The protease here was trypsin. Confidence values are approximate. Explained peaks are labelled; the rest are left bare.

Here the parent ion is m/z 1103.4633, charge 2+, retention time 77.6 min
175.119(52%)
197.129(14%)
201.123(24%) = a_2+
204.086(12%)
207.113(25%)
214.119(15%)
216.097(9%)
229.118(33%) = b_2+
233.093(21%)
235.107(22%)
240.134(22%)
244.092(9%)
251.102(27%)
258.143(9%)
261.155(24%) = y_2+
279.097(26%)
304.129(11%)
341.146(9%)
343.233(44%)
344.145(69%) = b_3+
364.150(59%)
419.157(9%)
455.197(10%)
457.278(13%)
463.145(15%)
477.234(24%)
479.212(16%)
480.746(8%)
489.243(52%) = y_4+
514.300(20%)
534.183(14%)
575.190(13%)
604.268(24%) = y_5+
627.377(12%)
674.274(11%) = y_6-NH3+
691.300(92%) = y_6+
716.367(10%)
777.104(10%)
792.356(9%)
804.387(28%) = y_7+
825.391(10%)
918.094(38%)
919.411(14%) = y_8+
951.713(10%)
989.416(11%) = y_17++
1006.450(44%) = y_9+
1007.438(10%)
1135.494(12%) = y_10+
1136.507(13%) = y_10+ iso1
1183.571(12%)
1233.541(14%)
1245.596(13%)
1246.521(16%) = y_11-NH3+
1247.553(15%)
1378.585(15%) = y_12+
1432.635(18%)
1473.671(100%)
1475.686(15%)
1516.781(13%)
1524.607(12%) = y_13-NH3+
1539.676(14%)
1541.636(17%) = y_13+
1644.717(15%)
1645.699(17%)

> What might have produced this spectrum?
IDDYSAYDQESDISDNNNK [fairly high]

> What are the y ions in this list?
y2, y4, y5, y6, y7, y8, y9, y10, y12, y13 and y17.

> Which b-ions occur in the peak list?
b2 and b3.

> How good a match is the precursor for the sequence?
Using the theoretical m/z of 1103.4564, one obtains an error of +6.3 ppm.

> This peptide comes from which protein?
TNFR (A0A5K4F877), residues 70 to 88.